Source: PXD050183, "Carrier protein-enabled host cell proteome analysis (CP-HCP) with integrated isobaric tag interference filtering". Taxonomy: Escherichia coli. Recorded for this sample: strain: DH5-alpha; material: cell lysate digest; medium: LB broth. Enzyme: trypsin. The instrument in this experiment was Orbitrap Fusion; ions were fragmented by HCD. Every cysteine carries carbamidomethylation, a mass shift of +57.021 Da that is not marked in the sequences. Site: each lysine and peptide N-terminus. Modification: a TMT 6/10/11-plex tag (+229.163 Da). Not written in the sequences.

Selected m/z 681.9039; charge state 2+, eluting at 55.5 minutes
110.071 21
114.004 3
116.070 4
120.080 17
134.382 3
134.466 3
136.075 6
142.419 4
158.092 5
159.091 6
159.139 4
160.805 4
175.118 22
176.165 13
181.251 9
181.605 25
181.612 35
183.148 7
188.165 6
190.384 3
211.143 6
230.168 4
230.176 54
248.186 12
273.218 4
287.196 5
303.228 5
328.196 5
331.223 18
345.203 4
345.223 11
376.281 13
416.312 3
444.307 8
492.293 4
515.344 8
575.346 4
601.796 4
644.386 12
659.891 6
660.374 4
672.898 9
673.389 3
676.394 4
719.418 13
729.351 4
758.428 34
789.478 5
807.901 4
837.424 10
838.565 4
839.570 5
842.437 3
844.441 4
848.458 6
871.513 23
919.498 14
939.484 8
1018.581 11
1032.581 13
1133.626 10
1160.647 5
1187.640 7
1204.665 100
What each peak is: 175.118 is y(1); 345.223 is y(3); 492.293 is y(4); 719.418 is y(6); 848.458 is y(7); 919.498 is y(8); 1032.581 is y(9); 331.223 is b(1); 444.307 is b(2); 515.344 is b(3); 644.386 is b(4); 758.428 is b(5); 871.513 is b(6); 1018.581 is b(7); 158.092 is y(1)-NH3; 328.196 is y(3)-NH3; 303.228 is a(1); 416.312 is a(2); 672.898 is p-H2O++; 673.389 is p-NH3++; 120.080 is imm(F)
Rank 1: TIAENIFLGR
Confidence: firm
Mods: only the fixed ones; Chemical formula: C59[13C]4H104N15[15N]O17; Calculated monoisotopic mass: 1361.7870 Da; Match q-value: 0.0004; From protein: Ribose import ATP-binding protein RbsA 1 (rbsA1, Q8XAW7); Taxon: Escherichia coli; Specificity: one end was not made by the enzyme; Order not fixed by the main ion series: L8-G9